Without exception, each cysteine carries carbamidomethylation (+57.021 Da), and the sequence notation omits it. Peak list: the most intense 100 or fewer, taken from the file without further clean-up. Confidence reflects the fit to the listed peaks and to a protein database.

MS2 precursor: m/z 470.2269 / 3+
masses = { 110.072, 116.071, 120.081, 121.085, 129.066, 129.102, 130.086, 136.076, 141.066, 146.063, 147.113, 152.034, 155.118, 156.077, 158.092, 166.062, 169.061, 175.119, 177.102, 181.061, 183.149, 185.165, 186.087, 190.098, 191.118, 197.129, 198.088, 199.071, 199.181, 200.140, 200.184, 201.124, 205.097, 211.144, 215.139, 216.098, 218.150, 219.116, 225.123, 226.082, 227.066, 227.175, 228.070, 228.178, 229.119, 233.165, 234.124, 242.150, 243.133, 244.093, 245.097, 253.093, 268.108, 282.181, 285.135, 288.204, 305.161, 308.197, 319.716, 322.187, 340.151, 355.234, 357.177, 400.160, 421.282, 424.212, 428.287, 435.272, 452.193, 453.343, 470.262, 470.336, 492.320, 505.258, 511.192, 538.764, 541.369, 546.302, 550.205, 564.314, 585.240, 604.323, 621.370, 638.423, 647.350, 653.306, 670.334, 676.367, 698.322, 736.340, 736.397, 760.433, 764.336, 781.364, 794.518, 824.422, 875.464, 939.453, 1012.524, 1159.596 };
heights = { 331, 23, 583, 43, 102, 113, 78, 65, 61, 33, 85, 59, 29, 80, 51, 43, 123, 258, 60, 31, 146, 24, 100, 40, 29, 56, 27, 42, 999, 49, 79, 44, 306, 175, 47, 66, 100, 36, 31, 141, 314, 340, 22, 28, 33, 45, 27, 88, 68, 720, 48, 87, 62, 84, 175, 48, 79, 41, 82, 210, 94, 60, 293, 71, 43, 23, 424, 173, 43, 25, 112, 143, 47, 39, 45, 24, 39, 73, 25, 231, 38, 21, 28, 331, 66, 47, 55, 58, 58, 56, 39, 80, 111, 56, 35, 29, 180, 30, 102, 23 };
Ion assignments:
y(1): 175.119
y(2): 322.187
y(3): 435.272
y(4): 564.314
y(7): 939.453
y(8) 2+: 538.764
b(2): 186.087
b(5): 585.240
b(6): 698.322
y(4)-H2O: 546.302
y(5)-CH4SO: 647.350
y(6)-CH4SO: 760.433
y(7)-CH4SO: 875.464
y(8)-CH4SO: 1012.524
y(9)-CH4SO: 1159.596
b(2)-NH3: 169.061
b(7)-CH4SO: 781.364
a(2): 158.092
a(3): 305.161
a(6): 670.334
internal FHD: 400.160
imm. H: 110.072
imm. F: 120.081
imm. F iso1: 121.085
Top hit: GQFHDLM(ox)ELFR (99%)
Explained intensity: 28%; Neutral mass: 1407.659 Da; Termini: one end was not made by the enzyme; Order taken from the database: G1-Q2

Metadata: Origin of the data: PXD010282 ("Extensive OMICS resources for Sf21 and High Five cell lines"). Species in the dataset: Spodoptera frugiperda and Trichoplusia ni. Sample details: strain: Sf21; material: cells; extract: tryptic peptides, high pH reversed-phase prefractionated; method: MaxQuant Andromeda peak list, HCD FTMS. Digestion enzyme: trypsin. The peak lists were processed by MaxQuant, which moves fragments of known charge to their 1+ m/z.